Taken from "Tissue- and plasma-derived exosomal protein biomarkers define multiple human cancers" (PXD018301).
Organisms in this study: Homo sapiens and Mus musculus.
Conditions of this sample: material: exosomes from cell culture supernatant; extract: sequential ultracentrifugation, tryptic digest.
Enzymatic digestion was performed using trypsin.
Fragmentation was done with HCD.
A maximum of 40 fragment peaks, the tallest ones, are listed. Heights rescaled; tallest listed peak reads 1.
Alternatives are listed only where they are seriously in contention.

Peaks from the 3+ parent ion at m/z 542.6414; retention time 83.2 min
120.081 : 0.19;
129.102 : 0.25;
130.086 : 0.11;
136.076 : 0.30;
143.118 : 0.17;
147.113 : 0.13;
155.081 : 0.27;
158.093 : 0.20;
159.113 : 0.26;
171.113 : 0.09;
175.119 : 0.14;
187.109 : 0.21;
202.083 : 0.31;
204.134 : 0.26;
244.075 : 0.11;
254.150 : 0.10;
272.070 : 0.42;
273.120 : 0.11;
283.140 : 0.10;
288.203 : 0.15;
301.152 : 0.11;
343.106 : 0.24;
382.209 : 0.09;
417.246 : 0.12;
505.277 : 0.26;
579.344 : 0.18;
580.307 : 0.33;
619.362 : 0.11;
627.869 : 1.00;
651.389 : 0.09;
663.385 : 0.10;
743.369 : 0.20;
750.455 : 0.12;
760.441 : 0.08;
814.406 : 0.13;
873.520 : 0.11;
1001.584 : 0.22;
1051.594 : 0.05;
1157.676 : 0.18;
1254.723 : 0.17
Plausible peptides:
1) VSNAPGVQIRVPGFGK, probability 99%
Mods: none
Elemental formula: C73H120N22O20
Monoisotopic mass: 1624.9049 Da
Precursor mass error: -1.6 ppm
Explained intensity: 64%
Bond coverage: 10 of 15
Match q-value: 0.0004
Measured neutral mass: 1624.902 Da
Annotation:
Imm-F 120.081
y(1)-H2O 129.102
y(1)-NH3 130.086
y(1) 147.113
int. PG 155.081
a(2) 159.113
b(2) 187.109
int. SN 202.083
y(2) 204.134
int. PGV 254.150
int. SNA 273.120
b(3)-H2O 283.140
b(3) 301.152
int. PGVQ 382.209
y(5) 505.277
y(11)^2+ 579.344
y(12)-NH3^2+ 619.362
y(12)^2+ 627.869
int. PGVQIR 651.389
y(13)^2+ 663.385
y(7) 760.441
y(8) 873.520
y(9) 1001.584
y(11) 1157.676
y(12) 1254.723